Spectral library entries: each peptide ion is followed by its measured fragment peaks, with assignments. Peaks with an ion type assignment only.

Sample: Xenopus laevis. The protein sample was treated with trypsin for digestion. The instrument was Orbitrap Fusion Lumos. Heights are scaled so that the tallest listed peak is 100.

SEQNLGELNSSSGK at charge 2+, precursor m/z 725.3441
101.071 59% (imm. Q)
129.102 31% (y1-H2O)
147.112 21% (y1)
189.087 86% (a2)
204.134 26% (y2)
217.082 59% (b2)
228.133 27% (int NL)
243.108 32% (int QN)
291.166 22% (y3)
345.140 27% (b3)
378.200 37% (y4)
459.183 41% (b4)
465.231 30% (y5)
572.263 34% (b5)
579.269 22% (y6)
692.352 33% (y7)
878.417 100% (y9)
Reliability: 0.99

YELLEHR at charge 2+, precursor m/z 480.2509
102.055 5% (imm. E)
110.071 2% (imm. H)
112.087 3% (imm. R-NH3)
136.076 100% (imm. Y)
175.119 20% (y1)
265.118 44% (a2)
293.113 30% (b2)
312.177 17% (y2)
406.195 3% (b3)
441.221 11% (y3)
554.305 11% (y4)
667.388 17% (y5)
796.429 6% (y6)
Reliability: 0.99

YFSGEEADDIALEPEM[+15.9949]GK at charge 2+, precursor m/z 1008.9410
102.055 2% (imm. E)
120.081 17% (imm. F)
129.102 4% (y1-H2O)
136.076 40% (imm. Y)
145.061 5% (int SG)
147.113 2% (y1)
187.072 6% (int GE)
204.134 7% (y2)
207.113 2% (int FS-CO)
227.104 3% (int EP)
235.108 5% (int FS)
241.084 2% (int EE-H2O)
256.094 3% (int SGE-H2O)
259.093 5% (int EE)
274.104 12% (int SGE)
283.145 51% (a2)
287.172 10% (y3-CH4SO)
292.129 2% (int FSG)
298.102 2% (int GEE-H2O)
300.156 2% (int DIA)
302.099 2% (int ADD)
311.140 21% (b2)
316.115 6% (int GEE)
333.159 2% (y3-H2O)
351.170 19% (y3)
374.139 8% (int PEM[+15.9949])
398.172 5% (b3)
403.149 9% (int SGEE)
415.182 3% (int ADDI)
416.217 2% (y4-CH4SO)
421.172 5% (int FSGE)
480.213 5% (y4)
503.182 2% (int EPEM[+15.9949])
513.268 45% (y5-CH4SO)
559.256 6% (y5-H2O)
566.219 3% (b5-H2O)
577.266 100% (y5)
584.237 3% (b5)
642.310 6% (y6-CH4SO)
688.296 10% (y6-H2O)
695.267 2% (b6-H2O)
706.307 14% (y6)
713.281 2% (b6)
755.393 5% (y7-CH4SO)
766.304 2% (b7-H2O)
784.315 2% (b7)
819.389 10% (y7)
826.431 9% (y8-CH4SO)
890.427 17% (y8)
1003.513 3% (y9)
1014.368 3% (b9)
1054.537 2% (y10-CH4SO)
1118.538 3% (y10)
1198.498 2% (b11)
1233.565 3% (y11)
1304.599 3% (y12)
1433.640 3% (y13)
Reliability: 0.99

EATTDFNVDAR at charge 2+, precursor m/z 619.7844
102.055 21% (a1)
120.081 24% (imm. F)
173.092 64% (a2)
175.120 18% (y1)
183.076 30% (b2-H2O)
185.092 16% (int TT-H2O)
201.087 39% (b2)
203.104 22% (int TT)
246.156 100% (y2)
284.124 35% (b3-H2O)
361.183 21% (y3)
836.388 40% (y7)
937.437 26% (y8)
Reliability: 0.99